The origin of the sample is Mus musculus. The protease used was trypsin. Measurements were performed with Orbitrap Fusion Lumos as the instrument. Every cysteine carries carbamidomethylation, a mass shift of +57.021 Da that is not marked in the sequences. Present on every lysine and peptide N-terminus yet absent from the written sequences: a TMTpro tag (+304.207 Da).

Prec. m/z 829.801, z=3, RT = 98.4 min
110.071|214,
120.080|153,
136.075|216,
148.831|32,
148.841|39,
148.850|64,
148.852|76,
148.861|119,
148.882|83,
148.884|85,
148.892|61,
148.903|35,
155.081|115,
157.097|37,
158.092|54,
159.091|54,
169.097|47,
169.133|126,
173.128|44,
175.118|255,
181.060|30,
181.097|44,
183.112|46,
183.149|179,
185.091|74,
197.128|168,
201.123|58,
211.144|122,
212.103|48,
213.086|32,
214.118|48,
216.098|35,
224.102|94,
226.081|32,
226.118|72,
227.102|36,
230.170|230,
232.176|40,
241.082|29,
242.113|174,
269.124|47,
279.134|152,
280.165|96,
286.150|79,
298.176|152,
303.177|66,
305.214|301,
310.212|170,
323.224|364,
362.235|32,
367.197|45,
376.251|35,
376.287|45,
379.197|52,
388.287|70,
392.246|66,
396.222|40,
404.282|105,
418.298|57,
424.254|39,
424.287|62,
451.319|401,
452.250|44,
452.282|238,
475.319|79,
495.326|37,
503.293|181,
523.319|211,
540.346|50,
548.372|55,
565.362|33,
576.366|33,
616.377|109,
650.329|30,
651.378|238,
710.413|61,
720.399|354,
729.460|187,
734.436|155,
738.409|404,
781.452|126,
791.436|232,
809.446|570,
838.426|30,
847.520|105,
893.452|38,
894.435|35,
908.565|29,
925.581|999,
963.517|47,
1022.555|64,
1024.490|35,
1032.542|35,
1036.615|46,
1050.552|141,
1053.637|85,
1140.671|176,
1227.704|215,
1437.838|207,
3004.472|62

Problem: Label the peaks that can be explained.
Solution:
y8: 925.581
b5: 809.446
b4: 738.409
b4-18: 720.399
intact tag: 305.214
y1: 175.118
b1: 452.282
b3: 651.378
y11: 1227.704
b2: 523.319
y13: 1437.838
y6: 729.460
y4: 503.293
internal PL-28: 183.149
y10: 1140.671
internal PGS: 242.113
internal PVL: 310.212
internal PV: 197.128
imm F: 120.080
internal SPL: 298.176
b8: 1050.552
a5: 781.452
internal PV-28: 169.133
internal PL: 211.144
internal PG: 155.081
y5: 616.377
internal SPL-18: 280.165
internal PGS-18: 224.102
y9: 1053.637
y2-17: 286.150
internal SP: 185.091
internal QP: 226.118
y2: 303.177
a8: 1022.555
a1: 424.287
y13-18^2: 710.413
internal LS: 201.123
y1-17: 158.092
b7: 963.517
internal AP: 169.097
internal LS-18: 183.112
y9-17: 1036.615
internal PGSPL: 452.250
internal LS-28: 173.128
internal SP-28: 157.097
a2: 495.326
b8-18: 1032.542
internal QS: 216.098

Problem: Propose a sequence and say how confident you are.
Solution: {"FAQSAPGSPLSSQPVLITVQR": "near certain"}